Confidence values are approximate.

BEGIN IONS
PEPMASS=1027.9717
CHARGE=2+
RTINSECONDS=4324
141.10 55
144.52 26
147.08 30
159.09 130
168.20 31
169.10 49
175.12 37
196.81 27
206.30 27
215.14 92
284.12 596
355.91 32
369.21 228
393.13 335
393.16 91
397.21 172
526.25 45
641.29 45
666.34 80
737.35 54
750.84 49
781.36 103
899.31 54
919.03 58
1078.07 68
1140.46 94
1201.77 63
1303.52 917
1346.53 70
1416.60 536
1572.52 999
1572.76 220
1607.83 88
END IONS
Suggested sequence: EIPADIIYEDDDC(+57.02)LAFR (0.90)
Calculated monoisotopic mass: 2053.9303 Da | Error: -0.7 ppm | Intensity explained: 49% | Bond coverage: 7 of 16 | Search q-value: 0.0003 | Protein match: Putative histidine triad (Hit) protein (A0A3Q0KFK0) | Position in protein: 27-43 | Observed mass: 2053.929 Da | Residues the ladder does not order: E1-D5, E9-D11, C13-F16
Fragment assignments:
y1 175.12
a2 215.14
internal-PAD 284.12
internal-IPAD 397.21
b5 526.25
y5 666.34
y6 781.36
y9 1140.46
y10 1303.52
y11 1416.60

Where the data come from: The sample originates from Schistosoma mansoni. Sample conditions: material: esophageal fragment of adult worm; time: adult, 45 days after mouse infection. The peptides result from digestion with trypsin. The mass spectrometer used for acquisition was Q Exactive HF.